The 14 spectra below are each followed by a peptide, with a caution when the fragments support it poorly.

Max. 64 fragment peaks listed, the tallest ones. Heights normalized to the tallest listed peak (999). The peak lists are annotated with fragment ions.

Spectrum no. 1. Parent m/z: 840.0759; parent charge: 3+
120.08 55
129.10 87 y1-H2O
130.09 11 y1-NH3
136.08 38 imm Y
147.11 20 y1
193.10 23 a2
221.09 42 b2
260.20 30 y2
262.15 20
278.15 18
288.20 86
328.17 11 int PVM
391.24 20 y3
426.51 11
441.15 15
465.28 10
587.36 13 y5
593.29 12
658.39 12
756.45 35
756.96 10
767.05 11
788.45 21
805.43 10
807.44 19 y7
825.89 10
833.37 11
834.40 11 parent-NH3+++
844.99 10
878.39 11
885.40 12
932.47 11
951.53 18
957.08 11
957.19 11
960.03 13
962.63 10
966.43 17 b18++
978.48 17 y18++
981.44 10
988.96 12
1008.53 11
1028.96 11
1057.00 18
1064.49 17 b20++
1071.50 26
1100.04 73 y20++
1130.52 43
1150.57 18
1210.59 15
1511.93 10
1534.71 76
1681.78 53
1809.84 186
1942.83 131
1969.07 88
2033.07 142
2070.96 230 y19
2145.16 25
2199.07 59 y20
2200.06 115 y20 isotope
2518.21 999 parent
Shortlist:
  GYVKDVDDGLQAAEEVGYPVMIK, carrying a sodium ion in place of a proton (+21.982 Da) at an undetermined site: 0.40
Observed mass: 2517.206 Da

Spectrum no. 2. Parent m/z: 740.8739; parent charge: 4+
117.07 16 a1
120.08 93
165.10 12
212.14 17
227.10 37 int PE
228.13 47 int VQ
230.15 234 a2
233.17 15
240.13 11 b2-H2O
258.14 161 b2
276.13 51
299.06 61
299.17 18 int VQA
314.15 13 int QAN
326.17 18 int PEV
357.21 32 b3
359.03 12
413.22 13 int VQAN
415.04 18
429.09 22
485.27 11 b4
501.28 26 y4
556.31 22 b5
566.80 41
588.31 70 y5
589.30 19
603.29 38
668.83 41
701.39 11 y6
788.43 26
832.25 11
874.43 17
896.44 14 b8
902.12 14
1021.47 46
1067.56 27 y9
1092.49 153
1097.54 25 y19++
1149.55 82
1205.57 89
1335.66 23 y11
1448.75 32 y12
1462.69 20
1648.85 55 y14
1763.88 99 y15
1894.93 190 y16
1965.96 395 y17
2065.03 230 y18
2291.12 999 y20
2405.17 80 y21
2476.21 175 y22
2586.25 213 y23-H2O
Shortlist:
  (cam)-SLVQANPEVAMDSIIHMTQHISPTQR: 0.70
Observed mass: 2959.466 Da

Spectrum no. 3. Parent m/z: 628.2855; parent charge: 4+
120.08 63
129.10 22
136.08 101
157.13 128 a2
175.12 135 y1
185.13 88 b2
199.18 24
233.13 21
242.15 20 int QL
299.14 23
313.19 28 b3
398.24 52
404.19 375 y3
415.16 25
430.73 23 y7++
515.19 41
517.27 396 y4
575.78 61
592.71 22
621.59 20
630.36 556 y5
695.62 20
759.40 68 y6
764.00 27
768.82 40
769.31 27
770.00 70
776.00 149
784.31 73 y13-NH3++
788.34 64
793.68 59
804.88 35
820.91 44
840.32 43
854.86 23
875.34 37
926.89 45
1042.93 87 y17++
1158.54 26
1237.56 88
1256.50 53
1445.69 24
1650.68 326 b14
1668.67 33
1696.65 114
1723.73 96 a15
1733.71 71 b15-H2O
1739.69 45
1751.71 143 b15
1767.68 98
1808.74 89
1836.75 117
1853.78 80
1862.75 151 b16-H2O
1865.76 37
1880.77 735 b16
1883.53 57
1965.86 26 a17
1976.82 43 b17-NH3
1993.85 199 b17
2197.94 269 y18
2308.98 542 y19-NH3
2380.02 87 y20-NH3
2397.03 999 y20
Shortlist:
  IAQLEEELEEEQGNTELINDR plus a calcium ion in place of two protons (+37.947 Da), site not determined: 0.90
Taxon: Homo sapiens | Observed mass: 2509.113 Da

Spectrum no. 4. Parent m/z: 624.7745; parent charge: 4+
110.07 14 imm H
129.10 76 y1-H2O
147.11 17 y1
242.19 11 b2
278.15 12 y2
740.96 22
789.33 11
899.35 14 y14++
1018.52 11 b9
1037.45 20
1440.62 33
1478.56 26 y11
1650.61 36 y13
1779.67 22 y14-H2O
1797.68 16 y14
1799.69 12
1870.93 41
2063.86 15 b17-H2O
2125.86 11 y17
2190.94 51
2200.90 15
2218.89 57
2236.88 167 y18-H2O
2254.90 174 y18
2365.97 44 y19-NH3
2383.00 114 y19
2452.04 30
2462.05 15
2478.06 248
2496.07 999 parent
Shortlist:
  LKEQSIFGDHRDEEEETHMK with a calcium ion in place of two protons (+37.947 Da); the site is not settled: 0.40
Observed mass: 2495.069 Da

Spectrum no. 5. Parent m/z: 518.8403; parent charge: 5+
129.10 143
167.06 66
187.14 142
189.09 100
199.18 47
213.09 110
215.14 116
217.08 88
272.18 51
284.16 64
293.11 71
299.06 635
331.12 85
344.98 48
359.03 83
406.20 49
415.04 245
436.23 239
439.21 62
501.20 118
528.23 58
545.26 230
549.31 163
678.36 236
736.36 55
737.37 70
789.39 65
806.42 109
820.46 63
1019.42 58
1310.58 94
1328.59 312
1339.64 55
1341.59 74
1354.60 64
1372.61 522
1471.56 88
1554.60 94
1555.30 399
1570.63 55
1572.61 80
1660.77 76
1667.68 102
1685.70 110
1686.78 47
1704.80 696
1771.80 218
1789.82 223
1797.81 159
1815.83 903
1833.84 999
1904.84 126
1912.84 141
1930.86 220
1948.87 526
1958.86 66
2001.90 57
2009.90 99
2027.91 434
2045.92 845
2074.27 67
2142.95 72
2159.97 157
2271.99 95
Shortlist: unidentified
Observed mass: 2589.165 Da

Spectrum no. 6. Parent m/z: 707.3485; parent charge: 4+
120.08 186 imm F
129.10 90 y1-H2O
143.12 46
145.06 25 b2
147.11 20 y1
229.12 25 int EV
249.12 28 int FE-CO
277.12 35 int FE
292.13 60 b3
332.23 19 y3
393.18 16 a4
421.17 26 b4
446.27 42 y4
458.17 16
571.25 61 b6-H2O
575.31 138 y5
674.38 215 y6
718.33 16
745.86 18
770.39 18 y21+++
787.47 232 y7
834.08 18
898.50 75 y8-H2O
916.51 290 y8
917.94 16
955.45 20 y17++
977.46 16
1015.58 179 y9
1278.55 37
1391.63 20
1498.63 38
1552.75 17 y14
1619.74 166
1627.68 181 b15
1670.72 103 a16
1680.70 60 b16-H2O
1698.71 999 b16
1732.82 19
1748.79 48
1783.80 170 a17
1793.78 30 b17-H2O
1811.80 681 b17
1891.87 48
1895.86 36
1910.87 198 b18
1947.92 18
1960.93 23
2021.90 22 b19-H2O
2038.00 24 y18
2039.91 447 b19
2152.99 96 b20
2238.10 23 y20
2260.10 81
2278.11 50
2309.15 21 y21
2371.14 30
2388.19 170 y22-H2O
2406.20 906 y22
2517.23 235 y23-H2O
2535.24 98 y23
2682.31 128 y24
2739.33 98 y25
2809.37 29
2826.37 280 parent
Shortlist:
  SGFEPASLKEEVGEEAIVELVENGKK with a calcium ion in place of two protons (+37.947 Da); the site is not settled: 0.90
Taxon: Homo sapiens | Observed mass: 2825.365 Da

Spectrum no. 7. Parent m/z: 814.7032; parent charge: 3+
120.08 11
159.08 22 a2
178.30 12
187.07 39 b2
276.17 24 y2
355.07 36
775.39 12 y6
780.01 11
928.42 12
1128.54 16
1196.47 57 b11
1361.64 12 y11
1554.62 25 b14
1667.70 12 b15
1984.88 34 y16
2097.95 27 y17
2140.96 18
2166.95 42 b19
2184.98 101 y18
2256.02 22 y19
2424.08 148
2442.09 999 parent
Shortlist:
  DAASLESQLQDTQELLQEETR plus a calcium ion in place of two protons (+37.947 Da), site not determined: 0.40
Observed mass: 2441.088 Da

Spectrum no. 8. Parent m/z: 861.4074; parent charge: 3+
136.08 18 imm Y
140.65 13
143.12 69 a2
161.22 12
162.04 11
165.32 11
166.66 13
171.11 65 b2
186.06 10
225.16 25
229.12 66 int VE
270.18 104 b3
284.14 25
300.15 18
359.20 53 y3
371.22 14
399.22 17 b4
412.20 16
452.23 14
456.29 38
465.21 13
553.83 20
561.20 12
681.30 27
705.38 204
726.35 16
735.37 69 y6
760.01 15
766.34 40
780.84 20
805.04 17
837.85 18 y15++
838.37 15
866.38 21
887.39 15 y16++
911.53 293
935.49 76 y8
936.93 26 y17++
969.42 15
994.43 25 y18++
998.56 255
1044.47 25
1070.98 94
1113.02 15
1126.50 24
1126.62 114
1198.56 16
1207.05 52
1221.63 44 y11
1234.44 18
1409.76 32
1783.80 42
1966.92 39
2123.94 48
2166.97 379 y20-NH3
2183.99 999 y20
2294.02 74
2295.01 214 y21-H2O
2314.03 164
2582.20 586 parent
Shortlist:
  GLVEPVDVVDNADGTQTVNYVPSR and a calcium ion in place of two protons (+37.947 Da), position not fixed by the fragments: 0.40
Observed mass: 2581.200 Da

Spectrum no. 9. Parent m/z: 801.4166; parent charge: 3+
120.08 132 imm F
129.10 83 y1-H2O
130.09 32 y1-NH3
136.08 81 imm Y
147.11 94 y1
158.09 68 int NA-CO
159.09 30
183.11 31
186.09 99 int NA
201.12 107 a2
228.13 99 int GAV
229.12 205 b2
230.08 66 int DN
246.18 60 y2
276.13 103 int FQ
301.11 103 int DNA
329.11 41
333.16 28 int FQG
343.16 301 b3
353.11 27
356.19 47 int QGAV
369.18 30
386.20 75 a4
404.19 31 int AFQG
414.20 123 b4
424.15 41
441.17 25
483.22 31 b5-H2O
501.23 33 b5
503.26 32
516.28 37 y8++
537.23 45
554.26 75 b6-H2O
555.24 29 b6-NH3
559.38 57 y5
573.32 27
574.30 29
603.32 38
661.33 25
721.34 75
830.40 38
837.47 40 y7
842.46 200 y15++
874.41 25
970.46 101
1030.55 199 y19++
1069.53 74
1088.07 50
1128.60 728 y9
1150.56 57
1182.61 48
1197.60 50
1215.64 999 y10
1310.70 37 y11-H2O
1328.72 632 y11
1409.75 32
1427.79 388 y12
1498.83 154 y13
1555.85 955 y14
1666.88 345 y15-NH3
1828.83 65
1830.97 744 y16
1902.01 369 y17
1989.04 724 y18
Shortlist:
  LDNASAFQGAVISPH(cam)YDSLLVK: 0.90
Explained intensity: 89% | Taxon: Homo sapiens | Observed mass: 2401.228 Da | Stretches of unproven order: L1-D2, Y16-D17, S18-L20

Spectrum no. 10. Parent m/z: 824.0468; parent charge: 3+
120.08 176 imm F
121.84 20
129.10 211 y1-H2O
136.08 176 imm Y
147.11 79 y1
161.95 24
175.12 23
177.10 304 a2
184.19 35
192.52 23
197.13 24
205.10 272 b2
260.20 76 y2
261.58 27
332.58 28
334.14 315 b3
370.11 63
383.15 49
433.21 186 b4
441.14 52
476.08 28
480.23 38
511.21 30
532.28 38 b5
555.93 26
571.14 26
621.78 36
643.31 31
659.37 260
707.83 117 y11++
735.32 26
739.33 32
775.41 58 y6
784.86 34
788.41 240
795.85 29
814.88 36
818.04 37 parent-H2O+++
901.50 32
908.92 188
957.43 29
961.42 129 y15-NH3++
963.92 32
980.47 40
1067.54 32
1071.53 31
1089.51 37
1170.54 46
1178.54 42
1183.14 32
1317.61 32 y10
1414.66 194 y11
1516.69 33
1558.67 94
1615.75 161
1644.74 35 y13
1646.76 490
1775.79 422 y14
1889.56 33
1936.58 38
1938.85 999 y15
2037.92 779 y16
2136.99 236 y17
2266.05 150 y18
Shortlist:
  GFEVVYMTEPIDEYC(cam)VQQLK and a sodium ion in place of a proton (+21.982 Da), position not fixed by the fragments: 0.90
Observed mass: 2469.119 Da

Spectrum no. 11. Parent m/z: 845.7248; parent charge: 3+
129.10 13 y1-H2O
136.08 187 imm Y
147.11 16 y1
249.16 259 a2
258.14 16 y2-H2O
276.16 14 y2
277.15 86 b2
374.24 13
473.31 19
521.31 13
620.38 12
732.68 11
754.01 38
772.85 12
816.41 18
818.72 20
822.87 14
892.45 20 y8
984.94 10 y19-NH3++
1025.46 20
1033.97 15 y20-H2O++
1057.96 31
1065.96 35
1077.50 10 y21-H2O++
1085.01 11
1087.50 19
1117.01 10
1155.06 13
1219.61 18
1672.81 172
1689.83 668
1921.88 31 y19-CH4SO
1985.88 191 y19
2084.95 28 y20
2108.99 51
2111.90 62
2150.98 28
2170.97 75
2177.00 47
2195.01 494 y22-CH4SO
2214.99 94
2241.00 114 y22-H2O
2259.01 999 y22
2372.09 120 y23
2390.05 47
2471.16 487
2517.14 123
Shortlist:
  YLSSVSSQETQGGPLAPM(ox)TGTIEK with a calcium ion in place of two protons (+37.947 Da) (unlocalised): 0.40
Observed mass: 2534.153 Da

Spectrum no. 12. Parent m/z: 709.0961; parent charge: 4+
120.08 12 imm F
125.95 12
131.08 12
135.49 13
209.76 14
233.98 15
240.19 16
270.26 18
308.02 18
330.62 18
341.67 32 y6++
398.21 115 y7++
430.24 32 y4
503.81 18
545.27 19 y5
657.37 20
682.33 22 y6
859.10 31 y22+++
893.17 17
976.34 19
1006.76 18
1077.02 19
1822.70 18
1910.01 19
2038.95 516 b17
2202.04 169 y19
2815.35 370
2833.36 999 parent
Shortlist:
  EEFLIPIYHQVAVQFADLHDTPGR plus a calcium ion in place of two protons (+37.947 Da), site not determined: 0.40
Observed mass: 2832.355 Da

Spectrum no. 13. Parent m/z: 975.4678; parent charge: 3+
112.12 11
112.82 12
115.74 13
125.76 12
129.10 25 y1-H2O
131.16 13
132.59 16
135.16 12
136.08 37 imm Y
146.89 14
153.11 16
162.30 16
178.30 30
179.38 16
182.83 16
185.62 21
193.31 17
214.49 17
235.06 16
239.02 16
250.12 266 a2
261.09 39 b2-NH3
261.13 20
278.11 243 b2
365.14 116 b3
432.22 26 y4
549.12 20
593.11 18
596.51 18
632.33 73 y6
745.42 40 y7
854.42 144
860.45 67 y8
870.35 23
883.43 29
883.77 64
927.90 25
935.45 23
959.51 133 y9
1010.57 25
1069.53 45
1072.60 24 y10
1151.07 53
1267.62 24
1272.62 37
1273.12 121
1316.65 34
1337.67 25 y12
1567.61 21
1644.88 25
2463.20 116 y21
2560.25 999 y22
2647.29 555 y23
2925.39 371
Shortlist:
  NYSPYYNTIDDLKDQIVDLTVGNNK + a sodium ion in place of a proton (+21.982 Da) (site open): 0.40
Observed mass: 2923.382 Da

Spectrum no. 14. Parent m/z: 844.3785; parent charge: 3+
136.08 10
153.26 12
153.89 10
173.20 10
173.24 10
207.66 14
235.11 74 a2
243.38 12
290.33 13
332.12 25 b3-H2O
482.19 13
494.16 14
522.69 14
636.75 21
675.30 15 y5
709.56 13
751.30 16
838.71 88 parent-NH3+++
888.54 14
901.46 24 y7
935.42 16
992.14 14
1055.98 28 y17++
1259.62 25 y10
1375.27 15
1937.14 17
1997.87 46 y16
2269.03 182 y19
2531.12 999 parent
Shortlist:
  DFSALESQLQDTQELLQEENR with a calcium ion in place of two protons (+37.947 Da); the site is not settled: 0.40
Observed mass: 2530.114 Da

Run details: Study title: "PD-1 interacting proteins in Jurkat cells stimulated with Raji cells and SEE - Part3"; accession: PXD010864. Species sampled: Homo sapiens. Enzymatic digestion was performed using trypsin. Instrument: Orbitrap Fusion Lumos. Charge deconvolution was applied to those fragments whose charge was readable.